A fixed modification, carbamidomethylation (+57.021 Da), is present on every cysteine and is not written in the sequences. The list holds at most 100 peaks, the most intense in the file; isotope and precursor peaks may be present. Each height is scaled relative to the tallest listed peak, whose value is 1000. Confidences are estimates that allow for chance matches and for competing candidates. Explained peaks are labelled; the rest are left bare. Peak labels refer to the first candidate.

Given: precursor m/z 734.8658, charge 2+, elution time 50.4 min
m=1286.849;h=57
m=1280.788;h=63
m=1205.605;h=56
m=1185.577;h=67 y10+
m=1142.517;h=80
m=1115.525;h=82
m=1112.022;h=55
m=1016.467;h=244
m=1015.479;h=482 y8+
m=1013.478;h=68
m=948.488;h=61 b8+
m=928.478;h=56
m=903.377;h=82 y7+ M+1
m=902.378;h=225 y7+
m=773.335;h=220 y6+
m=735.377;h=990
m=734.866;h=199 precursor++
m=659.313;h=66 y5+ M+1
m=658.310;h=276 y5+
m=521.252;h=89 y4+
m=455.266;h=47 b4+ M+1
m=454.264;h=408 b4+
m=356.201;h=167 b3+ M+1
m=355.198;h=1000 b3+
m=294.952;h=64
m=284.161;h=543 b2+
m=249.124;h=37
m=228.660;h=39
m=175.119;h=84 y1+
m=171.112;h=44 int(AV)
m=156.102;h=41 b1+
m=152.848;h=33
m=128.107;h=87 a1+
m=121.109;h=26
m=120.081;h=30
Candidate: (ac)-IQAVLEDHSQMR
P(correct): 0.99
Mods: acetylation on the N-terminus
Chemical formula: C61H101N19O21S
Calculated monoisotopic mass: 1467.7140 Da
Matched intensity: 68%
Cleavages seen: 9 of 11
Taxon: Homo sapiens
Precursor neutral mass: 1467.717 Da
Stretches of unproven order: S9-M11

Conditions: Species of origin: Homo sapiens. Proteins were subjected to digestion with trypsin. How were the ions fragmented? By HCD.